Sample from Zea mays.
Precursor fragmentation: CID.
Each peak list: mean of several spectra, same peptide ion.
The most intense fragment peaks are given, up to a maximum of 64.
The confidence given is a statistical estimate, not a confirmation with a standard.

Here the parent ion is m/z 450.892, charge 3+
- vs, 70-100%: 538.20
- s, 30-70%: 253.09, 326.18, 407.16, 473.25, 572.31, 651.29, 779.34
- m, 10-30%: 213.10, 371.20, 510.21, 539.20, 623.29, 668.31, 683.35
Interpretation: DHPGMIQVFLGH
Estimated confidence: near certain, 99%
Modified residues: none; Calculated mass: 1349.6550 Da; Backbone bonds with an ion: 8 of 11
Fragment matches:
ion	m/z
b5	538.20
b6	651.29
y4	473.25
y5	572.31
b7	779.34
b4	407.16
y3	326.18
b2	253.09
y2	213.10
a5	510.21
y6-NH3	683.35
a6	623.29
b5 M+1	539.20